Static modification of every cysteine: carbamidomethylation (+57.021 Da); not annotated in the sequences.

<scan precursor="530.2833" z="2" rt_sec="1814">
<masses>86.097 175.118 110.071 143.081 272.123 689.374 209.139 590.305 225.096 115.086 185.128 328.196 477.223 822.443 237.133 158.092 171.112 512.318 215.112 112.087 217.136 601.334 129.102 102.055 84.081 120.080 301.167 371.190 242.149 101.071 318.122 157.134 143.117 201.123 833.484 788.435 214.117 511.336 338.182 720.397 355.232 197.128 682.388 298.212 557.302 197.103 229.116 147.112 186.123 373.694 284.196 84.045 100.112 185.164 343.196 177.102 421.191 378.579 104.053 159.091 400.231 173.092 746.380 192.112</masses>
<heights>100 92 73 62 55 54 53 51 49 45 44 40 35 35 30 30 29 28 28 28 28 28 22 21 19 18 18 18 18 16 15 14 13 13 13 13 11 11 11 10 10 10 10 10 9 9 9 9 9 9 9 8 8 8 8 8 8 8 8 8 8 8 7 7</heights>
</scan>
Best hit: AAEVVLAACR (secure)
Modifications: only the fixed ones
Share of listed intensity explained: 44%
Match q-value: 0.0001
Protein match: Lipid-A-disaccharide synthase (lpxB, A0A0K2GG48)
Protein positions: 366-375
Fragment assignments: Imm-L/I 86.097, y1 175.118, b2 143.081, b3 272.123, y6 689.374, y5 590.305, a2 115.086, y4 477.223, y1-NH3 158.092, Imm-R-NH3 112.087, Imm-E 102.055, b4 371.190, y2-NH3 318.122, y7 788.435, int VLAA 355.232, int VLA 284.196, Imm-E-H2O 84.045, a4 343.196

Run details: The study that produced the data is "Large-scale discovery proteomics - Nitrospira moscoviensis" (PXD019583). Taxonomy: Nitrospira moscoviensis. Conditions of this sample: run type: fraction series; strain: M-1; genome: NZ_CP011801.1; material: cells; medium: NOB mineral salts medium with nitrite; setting: membrane bioreactor, steady state; extract: soluble protein fraction, high pH reversed-phase fractionated; fraction: high pH fraction 4. Enzyme: trypsin. The experiment used Q Exactive as its mass spectrometer.